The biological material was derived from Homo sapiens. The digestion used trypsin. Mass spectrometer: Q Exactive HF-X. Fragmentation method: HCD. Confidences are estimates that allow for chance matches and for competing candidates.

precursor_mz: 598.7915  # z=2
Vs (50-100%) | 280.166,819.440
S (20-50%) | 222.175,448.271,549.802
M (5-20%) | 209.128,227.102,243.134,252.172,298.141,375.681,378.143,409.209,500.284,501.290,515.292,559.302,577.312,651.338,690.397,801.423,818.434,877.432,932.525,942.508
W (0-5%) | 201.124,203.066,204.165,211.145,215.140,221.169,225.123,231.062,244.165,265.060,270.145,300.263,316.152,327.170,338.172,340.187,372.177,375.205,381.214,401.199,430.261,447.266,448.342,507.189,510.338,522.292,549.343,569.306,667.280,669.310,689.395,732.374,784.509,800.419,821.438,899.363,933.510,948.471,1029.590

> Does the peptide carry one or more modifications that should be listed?
The answer is yes: phosphorylation on S1 and a SILAC label on K10.

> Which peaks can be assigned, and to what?
y2 +AK[Label:2H(4)] 222.175
y4 +PE 448.271
y5 +E 577.312
y6 +L 690.397
y7 +E 819.440
y8 +L 932.525
y9^2 +P 515.292
b2 +S[Phospho]P 265.060
b3 +L 378.143
b4 +E 507.189
y2-H2O 204.165
y4-H2O 430.261
y5-H2O 559.302
y7-H2O 801.423
b3-H3PO4 280.166
b4-H3PO4 409.209
b5-H3PO4 522.292
b6-H3PO4 651.338
b8-H3PO4 877.432
b9-H3PO4 948.471
p-H3PO4^2 549.802
int. PL 211.145
int. LE-CO 215.140
int. LE-H2O 225.123
int. EP 227.102
int. LE 243.134
int. PEA 298.141
int. PLE 340.187
int. ELE 372.177

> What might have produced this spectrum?
S[Phospho]PLELEPEAK[Label:2H(4)], probability 99%